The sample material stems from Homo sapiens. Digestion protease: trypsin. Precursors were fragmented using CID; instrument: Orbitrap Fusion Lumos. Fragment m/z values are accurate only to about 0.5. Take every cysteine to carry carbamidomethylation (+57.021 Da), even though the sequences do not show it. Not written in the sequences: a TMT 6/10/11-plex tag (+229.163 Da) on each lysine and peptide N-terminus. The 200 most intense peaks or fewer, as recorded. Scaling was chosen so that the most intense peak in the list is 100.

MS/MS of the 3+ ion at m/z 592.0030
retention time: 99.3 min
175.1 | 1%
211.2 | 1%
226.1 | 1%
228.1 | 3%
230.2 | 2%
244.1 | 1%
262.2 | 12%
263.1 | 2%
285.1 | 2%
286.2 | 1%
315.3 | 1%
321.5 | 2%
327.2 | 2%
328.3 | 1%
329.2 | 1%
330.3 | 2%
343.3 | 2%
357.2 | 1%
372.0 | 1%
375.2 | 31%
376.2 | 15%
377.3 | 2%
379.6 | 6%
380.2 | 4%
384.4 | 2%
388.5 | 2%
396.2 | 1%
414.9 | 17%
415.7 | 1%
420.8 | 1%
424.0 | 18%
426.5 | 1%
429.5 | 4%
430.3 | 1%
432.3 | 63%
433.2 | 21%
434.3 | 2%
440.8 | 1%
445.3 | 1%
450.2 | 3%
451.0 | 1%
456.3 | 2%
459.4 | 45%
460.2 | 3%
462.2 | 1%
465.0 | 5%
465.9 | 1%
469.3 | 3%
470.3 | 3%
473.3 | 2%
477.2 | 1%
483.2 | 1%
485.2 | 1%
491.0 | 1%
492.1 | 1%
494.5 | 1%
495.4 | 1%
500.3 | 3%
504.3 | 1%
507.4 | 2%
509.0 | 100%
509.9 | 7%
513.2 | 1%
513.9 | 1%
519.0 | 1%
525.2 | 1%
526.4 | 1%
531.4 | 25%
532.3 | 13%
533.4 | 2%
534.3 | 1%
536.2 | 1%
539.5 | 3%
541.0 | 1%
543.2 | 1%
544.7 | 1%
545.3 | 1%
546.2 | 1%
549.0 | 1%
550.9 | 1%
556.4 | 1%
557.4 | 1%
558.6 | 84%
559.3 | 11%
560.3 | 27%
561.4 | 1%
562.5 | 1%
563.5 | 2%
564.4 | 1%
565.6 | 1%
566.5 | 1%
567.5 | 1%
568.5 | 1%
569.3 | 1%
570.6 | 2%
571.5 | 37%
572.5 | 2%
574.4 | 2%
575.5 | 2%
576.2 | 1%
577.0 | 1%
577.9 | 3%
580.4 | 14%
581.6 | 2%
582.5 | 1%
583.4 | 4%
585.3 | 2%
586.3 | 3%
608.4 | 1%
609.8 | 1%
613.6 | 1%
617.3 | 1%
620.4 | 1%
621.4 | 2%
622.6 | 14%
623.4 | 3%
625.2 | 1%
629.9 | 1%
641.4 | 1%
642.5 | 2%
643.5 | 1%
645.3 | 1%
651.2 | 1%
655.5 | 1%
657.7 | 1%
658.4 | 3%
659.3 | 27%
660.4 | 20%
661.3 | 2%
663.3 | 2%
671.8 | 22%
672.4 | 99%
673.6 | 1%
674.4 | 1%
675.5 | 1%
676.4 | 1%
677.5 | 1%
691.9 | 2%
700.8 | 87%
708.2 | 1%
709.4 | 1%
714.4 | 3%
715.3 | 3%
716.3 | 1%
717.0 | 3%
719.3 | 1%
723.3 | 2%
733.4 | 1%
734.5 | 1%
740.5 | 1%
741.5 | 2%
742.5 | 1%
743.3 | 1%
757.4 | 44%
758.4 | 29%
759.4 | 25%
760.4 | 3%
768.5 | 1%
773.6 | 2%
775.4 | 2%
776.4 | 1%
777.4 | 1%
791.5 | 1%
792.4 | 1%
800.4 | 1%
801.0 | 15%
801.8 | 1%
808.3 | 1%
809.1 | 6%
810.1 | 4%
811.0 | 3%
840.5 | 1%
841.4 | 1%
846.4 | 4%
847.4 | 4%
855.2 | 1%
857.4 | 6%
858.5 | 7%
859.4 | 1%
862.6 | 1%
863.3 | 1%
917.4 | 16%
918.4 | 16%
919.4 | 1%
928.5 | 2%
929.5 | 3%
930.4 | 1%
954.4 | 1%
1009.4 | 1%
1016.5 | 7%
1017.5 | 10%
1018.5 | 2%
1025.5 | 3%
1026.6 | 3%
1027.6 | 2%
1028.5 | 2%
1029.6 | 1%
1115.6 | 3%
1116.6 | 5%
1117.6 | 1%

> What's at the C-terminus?
That is arginine (R).

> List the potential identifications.
ESLDTAAVVQVGISR
Reliability: very strong, 99%

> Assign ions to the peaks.
262.2 y2
375.2 y3
432.3 y4
659.3 y6
857.4 y8
775.4 b5
846.4 b6
917.4 b7
459.4 b7++
1016.5 b8
509.0 b8++
1115.6 b9
558.6 b9++
622.6 b10++
671.8 b11++
700.8 b12++
450.2 b7-H2O++
531.4 y5 or a3
757.4 b13++ or b5-H2O
433.2 y4 isotope
776.4 b5 isotope

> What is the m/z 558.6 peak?
Ion b9++ is the peak at m/z 558.6: the first 9 residues (ESLDTAAVV), charge 2+.

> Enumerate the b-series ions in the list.
b5, b6, b7, b8, b9, b10, b11 and b12.

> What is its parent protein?
E3 ubiquitin-protein ligase RBBP6 (RBBP6, Q7Z6E9), residues 1675 to 1689.

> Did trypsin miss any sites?
Zero missed sites.